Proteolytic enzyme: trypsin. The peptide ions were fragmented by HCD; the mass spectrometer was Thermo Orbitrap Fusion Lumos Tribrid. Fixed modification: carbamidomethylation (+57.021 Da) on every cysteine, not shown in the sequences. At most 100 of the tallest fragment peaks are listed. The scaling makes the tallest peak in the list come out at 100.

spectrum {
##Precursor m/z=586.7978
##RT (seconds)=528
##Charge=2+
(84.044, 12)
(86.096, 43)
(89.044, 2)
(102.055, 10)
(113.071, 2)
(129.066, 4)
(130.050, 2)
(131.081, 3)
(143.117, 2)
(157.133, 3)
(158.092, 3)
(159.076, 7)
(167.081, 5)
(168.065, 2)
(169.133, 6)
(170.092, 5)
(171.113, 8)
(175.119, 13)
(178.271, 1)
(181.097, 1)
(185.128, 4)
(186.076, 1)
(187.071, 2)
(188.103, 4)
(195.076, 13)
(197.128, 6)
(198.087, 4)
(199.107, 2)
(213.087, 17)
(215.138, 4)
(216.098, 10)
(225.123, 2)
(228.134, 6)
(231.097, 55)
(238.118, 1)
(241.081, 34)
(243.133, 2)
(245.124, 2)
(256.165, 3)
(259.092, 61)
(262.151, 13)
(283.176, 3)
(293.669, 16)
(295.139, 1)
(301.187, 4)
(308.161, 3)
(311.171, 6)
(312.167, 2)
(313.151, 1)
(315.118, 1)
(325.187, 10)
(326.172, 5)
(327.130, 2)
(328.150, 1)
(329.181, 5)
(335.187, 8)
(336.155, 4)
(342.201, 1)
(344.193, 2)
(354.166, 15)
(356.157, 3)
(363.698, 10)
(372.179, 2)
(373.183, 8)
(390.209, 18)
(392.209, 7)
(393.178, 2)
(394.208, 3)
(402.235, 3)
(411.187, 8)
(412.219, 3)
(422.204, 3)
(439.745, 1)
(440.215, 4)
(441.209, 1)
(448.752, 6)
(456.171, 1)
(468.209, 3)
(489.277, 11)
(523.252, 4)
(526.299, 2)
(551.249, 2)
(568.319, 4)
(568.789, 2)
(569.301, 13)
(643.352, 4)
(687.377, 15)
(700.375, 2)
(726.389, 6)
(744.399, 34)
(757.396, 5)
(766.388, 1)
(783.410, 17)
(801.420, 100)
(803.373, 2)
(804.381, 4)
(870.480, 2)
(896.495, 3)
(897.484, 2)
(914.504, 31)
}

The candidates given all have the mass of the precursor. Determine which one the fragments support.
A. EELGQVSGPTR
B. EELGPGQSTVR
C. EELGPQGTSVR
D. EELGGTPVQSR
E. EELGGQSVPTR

Answer: D
Series b and y, matched ions: 6 for A, 6 for B, 6 for C, 12 for D and 8 for E.

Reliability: almost certain
Assignments: 84.044 immonium E-18 | 86.096 immonium L/I | 102.055 a1 | 131.081 int GT-28 | 143.117 int LG-28 | 158.092 y1-17 | 159.076 int GT | 169.133 int PV-28 | 171.113 int LG | 175.119 y1 | 181.097 int TP-18 | 188.103 int QS-28 | 197.128 int PV | 198.087 int QS-18 | 199.107 int TP | 215.138 int EL-28 | 216.098 int QS | 225.123 int EL-18 | 228.134 int VQ | 231.097 a2 | 241.081 b2-18 | 243.133 int EL | 245.124 y2-17 | 259.092 b2 | 262.151 y2 | 293.669 y5^2 | 313.151 int GGTP | 325.187 int PVQ | 329.181 int LGGT | 335.187 y6-18^2 | 344.193 y6^2 | 354.166 b3-18 | 363.698 y7-18^2 | 372.179 b3 | 373.183 y3-17 | 390.209 y3 | 392.209 y8-18^2 | 411.187 b4-18 | 412.219 int PVQS | 448.752 y9-18^2 | 468.209 b5-18 | 489.277 y4 | 568.319 y5-18 | 569.301 y5-17 | 687.377 y6 | 726.389 y7-18 | 744.399 y7 | 783.410 y8-18 | 801.420 y8 | 896.495 y9-18 | 897.484 y9-17 | 914.504 y9